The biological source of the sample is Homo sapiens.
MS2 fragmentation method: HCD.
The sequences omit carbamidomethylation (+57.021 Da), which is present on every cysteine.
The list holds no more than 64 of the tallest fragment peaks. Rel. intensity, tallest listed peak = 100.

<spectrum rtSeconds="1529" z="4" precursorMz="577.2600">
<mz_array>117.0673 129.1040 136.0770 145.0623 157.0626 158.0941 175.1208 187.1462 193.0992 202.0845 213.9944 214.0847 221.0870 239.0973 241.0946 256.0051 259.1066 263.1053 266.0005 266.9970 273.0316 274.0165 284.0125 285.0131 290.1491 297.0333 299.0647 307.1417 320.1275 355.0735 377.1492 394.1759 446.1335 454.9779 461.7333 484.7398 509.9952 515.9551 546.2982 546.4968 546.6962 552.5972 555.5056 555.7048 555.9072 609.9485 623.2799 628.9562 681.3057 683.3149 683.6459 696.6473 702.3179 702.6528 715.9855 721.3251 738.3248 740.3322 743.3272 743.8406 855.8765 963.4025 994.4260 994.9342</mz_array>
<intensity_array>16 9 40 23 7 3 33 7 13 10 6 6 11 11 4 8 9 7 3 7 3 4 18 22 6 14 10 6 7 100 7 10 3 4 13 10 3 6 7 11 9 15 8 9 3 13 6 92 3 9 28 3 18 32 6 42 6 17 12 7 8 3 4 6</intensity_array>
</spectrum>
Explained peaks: 175.1208 = y(1), 609.9485 = y(17)(3+), 628.9562 = y(18)(3+), 702.3179 = y(20)(3+), 721.3251 = y(21)(3+), 740.3322 = y(22)(3+), 145.0623 = b(2), 202.0845 = b(3), 158.0941 = y(1)-17, 117.0673 = a(2), 136.0770 = immonium Y, 702.6528 = y(20)(3+) iso1
Putative peptide: SGGYGGSRSEFRNGGYGRDGGGR (80%); else something else (20%)
Observed mass: 2305.011 Da